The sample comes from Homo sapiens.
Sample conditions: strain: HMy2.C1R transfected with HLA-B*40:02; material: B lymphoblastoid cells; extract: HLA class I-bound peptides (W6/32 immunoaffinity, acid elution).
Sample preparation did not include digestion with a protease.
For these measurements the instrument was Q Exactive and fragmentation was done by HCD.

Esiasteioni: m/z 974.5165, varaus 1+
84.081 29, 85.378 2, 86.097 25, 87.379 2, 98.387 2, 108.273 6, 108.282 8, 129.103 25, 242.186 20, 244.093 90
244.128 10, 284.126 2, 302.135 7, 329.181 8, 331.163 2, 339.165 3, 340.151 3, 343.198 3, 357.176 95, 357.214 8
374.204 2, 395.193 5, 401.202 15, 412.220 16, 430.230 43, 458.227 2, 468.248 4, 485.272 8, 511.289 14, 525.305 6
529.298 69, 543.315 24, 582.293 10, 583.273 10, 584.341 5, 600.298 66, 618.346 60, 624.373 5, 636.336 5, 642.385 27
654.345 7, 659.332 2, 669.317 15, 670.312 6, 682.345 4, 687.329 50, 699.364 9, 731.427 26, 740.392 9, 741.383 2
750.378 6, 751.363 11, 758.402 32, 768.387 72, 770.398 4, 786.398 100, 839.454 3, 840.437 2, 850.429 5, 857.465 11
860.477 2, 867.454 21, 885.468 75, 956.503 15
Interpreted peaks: 84.081: immonium K-NH3, 86.097: immonium L/I, 242.186: int(IK), 244.093: b2, 244.128: int(KD), 284.126: int(DSV-H2O), 302.135: int(DSV), 329.181: a3, 331.163: int(KDS), 357.176: b3, 357.214: y4-H2O, 401.202: int(DSVV), 430.230: int(KDSV), 468.248: b4-NH3, 485.272: b4, 582.293: b5-H2O, 583.273: b5-NH3, 600.298: b5, 618.346: y6, 659.332: a6, 669.317: b6-H2O, 687.329: b6, 731.427: y7, 758.402: a7, 768.387: b7-H2O, 786.398: b7, 860.477: y8, 867.454: b8-H2O, 885.468: b8, 956.503: p-H2O
Best hit: NEIKDSVVA
Probability: 0.99
Alternatives: none
Modified residues: none
Chemical formula: C41H71N11O16
Theoretical neutral mass: 973.5080 Da
Precursor error: +1.2 ppm
Matched intensity: 75%
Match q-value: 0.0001
Protein match: Elongation factor 2 (EEF2, P13639)
Taxon: Homo sapiens
Neutral mass: 973.509 Da
Residues whose order the peaks leave open: none